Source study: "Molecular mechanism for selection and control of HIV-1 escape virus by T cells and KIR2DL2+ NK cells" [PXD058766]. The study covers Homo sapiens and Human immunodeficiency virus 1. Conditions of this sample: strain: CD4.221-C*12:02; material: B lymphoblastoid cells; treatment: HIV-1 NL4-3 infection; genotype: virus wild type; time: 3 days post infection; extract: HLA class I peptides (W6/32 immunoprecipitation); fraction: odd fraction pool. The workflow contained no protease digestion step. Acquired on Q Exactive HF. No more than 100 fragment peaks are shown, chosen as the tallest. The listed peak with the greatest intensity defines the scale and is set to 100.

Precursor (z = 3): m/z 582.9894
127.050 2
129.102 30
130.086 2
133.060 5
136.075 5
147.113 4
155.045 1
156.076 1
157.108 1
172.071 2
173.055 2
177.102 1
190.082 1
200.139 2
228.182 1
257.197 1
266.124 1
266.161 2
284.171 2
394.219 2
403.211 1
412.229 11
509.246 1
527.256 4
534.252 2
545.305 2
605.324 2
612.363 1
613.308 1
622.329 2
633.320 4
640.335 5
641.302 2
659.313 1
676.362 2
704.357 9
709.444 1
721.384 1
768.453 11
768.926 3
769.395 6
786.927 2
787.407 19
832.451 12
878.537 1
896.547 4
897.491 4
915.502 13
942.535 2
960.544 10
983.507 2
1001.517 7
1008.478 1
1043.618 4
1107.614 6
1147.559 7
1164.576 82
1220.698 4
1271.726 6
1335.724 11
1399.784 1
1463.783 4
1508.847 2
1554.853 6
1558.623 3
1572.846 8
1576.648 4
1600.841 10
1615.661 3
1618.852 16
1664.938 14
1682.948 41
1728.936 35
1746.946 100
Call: RVM(ox)MVAKKFLDAGHK (confidence 95%); or RVMM(ox)VAKKFLDAGHK (confidence 5%)
Calculated monoisotopic mass: 1745.9433 Da
Error: +1.8 ppm
Explained intensity: 55%
Backbone bonds with an ion: 11 of 14
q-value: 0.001
Source protein: Protein disulfide-isomerase A3 (PDIA3, P30101)
Residues: 282-296
Protein's organism: Homo sapiens
Neutral mass: 1745.946 Da
Explained peaks, assuming the first: 147.113 [y1+]; 284.171 [y2+]; 412.229 [y4+]; 527.256 [y5+]; 640.335 [y6+]; 787.407 [y7+]; 915.502 [y8+]; 403.211 [b3+]; 534.252 [b4+]; 633.320 [b5+]; 704.357 [b6+]; 832.451 [b7+]; 960.544 [b8+]; 1107.614 [b9+]; 1220.698 [b10+]; 1335.724 [b11+]; 1463.783 [b13+]; 1600.841 [b14+]; 129.102 [y1-H2O+]; 130.086 [y1-NH3+]; 266.161 [y2-H2O+]; 394.219 [y4-H2O+]; 509.246 [y5-H2O+]; 622.329 [y6-H2O+]; 769.395 [y7-H2O+]; 897.491 [y8-H2O+]; 1572.846 [y14-H2O+]; 786.927 [y14-H2O++]; 768.453 [b7-CH4SO+]; 896.547 [b8-CH4SO+]; 942.535 [b8-H2O+]; 1043.618 [b9-CH4SO+]; 545.305 [b9-H2O++]; 1271.726 [b11-CH4SO+]; 1399.784 [b13-CH4SO+]; 228.182 [a2+]; 605.324 [a5+]; 676.362 [a6+]; 1746.946 [p+]; 266.124 [AGH internal]